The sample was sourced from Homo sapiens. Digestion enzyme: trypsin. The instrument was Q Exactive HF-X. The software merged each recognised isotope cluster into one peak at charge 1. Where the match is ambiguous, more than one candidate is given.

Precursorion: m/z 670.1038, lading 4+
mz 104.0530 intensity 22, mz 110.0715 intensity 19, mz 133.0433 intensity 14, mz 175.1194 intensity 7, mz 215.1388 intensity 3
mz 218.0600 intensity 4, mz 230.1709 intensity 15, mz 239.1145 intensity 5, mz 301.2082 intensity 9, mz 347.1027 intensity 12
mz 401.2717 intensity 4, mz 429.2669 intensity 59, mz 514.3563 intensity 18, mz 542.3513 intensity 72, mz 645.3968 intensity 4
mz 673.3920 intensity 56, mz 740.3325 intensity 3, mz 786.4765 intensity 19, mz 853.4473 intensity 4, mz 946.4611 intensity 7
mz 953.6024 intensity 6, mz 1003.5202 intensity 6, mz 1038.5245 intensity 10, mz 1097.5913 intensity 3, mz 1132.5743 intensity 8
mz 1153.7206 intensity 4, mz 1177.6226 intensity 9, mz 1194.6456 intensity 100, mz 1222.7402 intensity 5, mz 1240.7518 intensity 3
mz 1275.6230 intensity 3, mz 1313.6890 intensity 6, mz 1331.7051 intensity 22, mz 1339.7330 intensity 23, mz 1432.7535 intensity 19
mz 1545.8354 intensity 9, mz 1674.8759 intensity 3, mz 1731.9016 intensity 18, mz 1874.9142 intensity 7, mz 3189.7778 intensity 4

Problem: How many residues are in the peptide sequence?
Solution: It contains 19 residues.

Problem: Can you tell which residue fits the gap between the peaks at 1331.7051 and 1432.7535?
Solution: The interval measures 101.0484 and matches threonine (T), residue mass 101.0477.

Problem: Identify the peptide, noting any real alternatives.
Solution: (tmt)-AQIMLC(cam)GEITHPK(tmt)NNYSSR (prob. 99%)

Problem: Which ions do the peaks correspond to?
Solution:
m/z 104.05: imm(M)
m/z 110.07: imm(H)
m/z 133.04: imm(C(cam))
m/z 175.12: y1
m/z 215.14: int(IT)
m/z 218.06: int(C(cam)G)
m/z 230.17: intact tag
m/z 239.11: int(TH)
m/z 301.21: b1
m/z 347.10: int(C(cam)GE)
m/z 401.27: a2
m/z 429.27: b2
m/z 514.36: a3
m/z 542.35: b3
m/z 645.40: a4
m/z 673.39: b4
m/z 740.33: y6
m/z 786.48: b5
m/z 946.46: y14(2+)
m/z 1003.52: b7
m/z 1097.59: y7
m/z 1132.57: b8
m/z 1177.62: y8-NH3
m/z 1194.65: y8
m/z 1313.69: y9-H2O
m/z 1331.71: y9
m/z 1432.75: y10
m/z 1545.84: y11
m/z 1674.88: y12
m/z 1731.90: y13
m/z 1874.91: y14-NH3

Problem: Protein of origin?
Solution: SPATS2-like protein (SPATS2L, Q9NUQ6), residues 346 to 364.

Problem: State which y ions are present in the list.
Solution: y1, y6, y7, y8, y9, y10, y11, y12, y13 and y14.

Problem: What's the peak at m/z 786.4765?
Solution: Ion: b5. m/z: 786.4765. Corresponds to the first 5 residues (AQIML), charge 1+.